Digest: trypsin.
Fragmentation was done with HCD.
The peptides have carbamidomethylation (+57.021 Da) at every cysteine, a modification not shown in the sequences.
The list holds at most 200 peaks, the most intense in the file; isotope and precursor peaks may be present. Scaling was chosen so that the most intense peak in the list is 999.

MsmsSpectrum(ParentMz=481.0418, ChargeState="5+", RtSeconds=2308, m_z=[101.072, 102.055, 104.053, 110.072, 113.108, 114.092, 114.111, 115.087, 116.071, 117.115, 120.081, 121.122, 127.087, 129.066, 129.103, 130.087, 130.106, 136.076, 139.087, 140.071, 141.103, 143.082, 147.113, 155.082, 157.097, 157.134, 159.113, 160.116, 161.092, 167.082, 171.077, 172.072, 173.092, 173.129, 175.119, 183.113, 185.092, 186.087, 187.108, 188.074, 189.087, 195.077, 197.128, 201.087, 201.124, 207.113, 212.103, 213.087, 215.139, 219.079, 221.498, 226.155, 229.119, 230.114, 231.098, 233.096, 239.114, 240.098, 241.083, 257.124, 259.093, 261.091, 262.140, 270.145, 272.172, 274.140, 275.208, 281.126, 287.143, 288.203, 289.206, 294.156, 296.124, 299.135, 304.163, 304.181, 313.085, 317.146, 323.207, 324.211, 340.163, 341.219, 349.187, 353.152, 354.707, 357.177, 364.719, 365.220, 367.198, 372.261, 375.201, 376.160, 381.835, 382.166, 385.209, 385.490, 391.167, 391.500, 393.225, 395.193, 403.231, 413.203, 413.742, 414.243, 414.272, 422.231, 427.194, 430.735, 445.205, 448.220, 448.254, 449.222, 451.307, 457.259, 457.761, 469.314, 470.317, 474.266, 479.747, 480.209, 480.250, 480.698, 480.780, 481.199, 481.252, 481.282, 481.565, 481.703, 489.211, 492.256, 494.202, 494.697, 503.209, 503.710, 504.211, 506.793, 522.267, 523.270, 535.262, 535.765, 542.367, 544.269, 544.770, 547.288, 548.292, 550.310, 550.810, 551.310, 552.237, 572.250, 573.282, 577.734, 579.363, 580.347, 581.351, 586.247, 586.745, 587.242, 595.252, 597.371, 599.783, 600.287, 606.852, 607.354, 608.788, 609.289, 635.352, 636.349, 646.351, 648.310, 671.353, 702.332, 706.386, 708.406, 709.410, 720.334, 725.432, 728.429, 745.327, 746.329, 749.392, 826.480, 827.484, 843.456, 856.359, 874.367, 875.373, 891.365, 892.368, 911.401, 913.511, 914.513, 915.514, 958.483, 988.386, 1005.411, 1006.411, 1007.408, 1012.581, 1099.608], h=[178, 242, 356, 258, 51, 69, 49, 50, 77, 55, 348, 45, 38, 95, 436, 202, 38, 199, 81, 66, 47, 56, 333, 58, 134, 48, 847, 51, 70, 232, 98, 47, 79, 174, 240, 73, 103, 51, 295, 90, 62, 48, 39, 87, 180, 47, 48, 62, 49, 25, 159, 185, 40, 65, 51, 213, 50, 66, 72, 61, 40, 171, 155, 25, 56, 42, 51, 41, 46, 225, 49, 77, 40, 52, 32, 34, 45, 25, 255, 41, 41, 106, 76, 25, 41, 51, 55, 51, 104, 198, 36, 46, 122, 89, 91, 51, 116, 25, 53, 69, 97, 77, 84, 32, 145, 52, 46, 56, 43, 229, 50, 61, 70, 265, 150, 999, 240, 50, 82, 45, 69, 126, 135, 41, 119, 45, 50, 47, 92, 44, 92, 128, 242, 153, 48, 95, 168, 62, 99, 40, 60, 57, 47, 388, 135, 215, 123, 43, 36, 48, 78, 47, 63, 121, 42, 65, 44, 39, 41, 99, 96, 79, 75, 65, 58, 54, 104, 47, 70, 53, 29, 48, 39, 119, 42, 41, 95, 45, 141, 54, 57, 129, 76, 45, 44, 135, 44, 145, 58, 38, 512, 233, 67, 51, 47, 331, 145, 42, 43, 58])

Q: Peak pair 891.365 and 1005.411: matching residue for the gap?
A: The separation is 114.046, consistent with asparagine (N) at residue mass 114.043.

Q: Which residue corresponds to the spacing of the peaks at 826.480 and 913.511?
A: The residue mass of serine (S) is 87.032, which matches the gap of 87.031.

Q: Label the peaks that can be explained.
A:
147.113,y1
275.208,y2
372.261,y3
469.314,y4
597.371,y5
725.432,y6
826.480,y7
413.742,y7^2
913.511,y8
457.259,y8^2
1012.581,y9
506.793,y9^2
1099.608,y10
550.310,y10^2
606.852,y11^2
261.091,b2
891.365,b8
1005.411,b9
503.209,b9^2
595.252,b11^2
129.103,y1-18
130.087,y1-17
451.307,y4-18
580.347,y5-17
708.406,y6-17
354.707,y6-17^2
448.254,y8-18^2
988.386,b9-17
494.202,b9-18^2
494.697,b9-17^2
586.247,b11-18^2
233.096,a2
274.140,internal SVS
281.126,internal NPS-18
299.135,internal NPS
317.146,internal STQ
323.207,internal PPK
340.163,internal TTH
385.209,internal PSIS
427.194,internal TTHS
445.205,internal STQQ
101.072,immonium Q
102.055,immonium E
104.053,immonium M
110.072,immonium H
120.081,immonium F
130.106,y1-18 M+1
324.211,internal PPK M+1
414.243,y7^2 M+1
457.761,y8^2 M+1
470.317,y4 M+1
503.710,b9^2 M+1
504.211,b9^2 M+2
550.810,y10^2 M+1
551.310,y10^2 M+2
581.351,y5-17 M+1
586.745,b11-18^2 M+1
587.242,b11-18^2 M+2
607.354,y11^2 M+1
709.410,y6-17 M+1
827.484,y7 M+1
892.368,b8 M+1
914.513,y8 M+1
915.514,y8 M+2
1006.411,b9 M+1
1007.408,b9 M+2

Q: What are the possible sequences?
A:
* METTHSFGNPSISVSTQQPPKK (99%)
Likely also present: GVHVELAEEDDGEKPGLK (4+, m/z 481.24): b2 157.097, b3 294.156, b4 393.225, y4 414.272, b5 522.267, y5 542.367, b6 635.352, b7 706.386, y7 728.429, y8 843.456, y9 958.483